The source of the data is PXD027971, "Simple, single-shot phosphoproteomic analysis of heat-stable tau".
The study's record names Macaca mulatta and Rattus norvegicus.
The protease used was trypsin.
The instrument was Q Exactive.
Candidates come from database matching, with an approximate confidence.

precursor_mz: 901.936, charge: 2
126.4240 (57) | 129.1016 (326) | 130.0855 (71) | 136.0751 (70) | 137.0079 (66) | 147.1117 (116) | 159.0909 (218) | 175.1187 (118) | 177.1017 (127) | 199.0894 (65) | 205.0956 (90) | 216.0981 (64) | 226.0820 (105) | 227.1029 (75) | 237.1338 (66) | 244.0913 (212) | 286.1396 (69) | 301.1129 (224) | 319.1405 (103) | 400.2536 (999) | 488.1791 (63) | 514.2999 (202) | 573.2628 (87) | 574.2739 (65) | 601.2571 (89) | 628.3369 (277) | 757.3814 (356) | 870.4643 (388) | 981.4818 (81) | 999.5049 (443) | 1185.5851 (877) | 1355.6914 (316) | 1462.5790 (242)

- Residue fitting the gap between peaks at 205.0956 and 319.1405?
  The interval measures 114.0449 and matches asparagine (N), residue mass 114.0429.

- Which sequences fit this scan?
  GFNEGLWEIENNPGVK, probability 0.99

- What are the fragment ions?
  y4 = 400.25, y10 = 1185.59, y9 = 999.50, y8 = 870.46, y7 = 757.38, y1-H2O = 129.10, y12 = 1355.69, y6 = 628.34, internal NEG = 301.11, imm. W = 159.09, internal NE = 244.09, y5 = 514.30, a2 = 177.10, y1 = 147.11, internal NE-H2O = 226.08, b3 = 319.14, b2 = 205.10, b6-NH3 = 601.26, y1-NH3 = 130.09, internal NE-CO = 216.10, b5-NH3 = 488.18

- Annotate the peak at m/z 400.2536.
  Peak at m/z 400.2536, assigned y4: the last 4 residues (PGVK), charge 1+.

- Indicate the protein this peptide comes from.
  Hepatoma-derived growth factor-related protein 3 (Hdgfl3, Q923W4, Rattus norvegicus), residues 80 to 95 (not unique: other genes encoding it, 2).

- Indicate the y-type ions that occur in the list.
  y1, y4, y5, y6, y7, y8, y9, y10 and y12.

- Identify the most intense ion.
  Ion: y4. m/z: 400.2536. Corresponds to the last 4 residues (PGVK), charge 1+.